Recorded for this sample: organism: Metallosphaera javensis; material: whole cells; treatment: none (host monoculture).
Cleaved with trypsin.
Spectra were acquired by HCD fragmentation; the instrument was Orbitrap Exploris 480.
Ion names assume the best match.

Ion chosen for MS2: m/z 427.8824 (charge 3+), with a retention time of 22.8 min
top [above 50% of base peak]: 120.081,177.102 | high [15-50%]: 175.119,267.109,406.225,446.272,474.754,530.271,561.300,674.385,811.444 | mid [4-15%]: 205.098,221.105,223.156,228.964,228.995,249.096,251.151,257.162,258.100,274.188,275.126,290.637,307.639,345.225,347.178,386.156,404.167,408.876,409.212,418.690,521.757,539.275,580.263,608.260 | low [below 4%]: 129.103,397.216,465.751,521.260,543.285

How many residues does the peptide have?
11 residues.

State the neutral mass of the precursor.
It is 1280.625 Da, since (m/z − 1.00728) × 3 gives that value.

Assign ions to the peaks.
175.119 (y(1)) | 274.188 (y(2)) | 345.225 (y(3)) | 446.272 (y(4)) | 561.300 (y(5)) | 674.385 (y(6)) | 811.444 (y(7)) | 406.225 (y(7) 2+) | 474.754 (y(8) 2+) | 539.275 (y(9) 2+) | 408.876 (y(10) 3+) | 205.098 (b(2)) | 608.260 (b(5)) | 418.690 (b(7) 2+) | 257.162 (y(2)-NH3) | 543.285 (y(5)-H2O) | 397.216 (y(7)-H2O 2+) | 465.751 (y(8)-H2O 2+) | 530.271 (y(9)-H2O 2+) | 177.102 (a(2)) | 580.263 (a(5)) | 223.156 (internal HL-CO) | 249.096 (internal EH-H2O) | 251.151 (internal HL) | 267.109 (internal EH) | 275.126 (internal HH) | 386.156 (internal EHH-H2O) | 404.167 (internal EHH) | 120.081 (imm. F) | 409.212 (y(10) 3+ isotope)

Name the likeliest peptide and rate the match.
GFEHHLDTAVR
Certainty: confident, 99%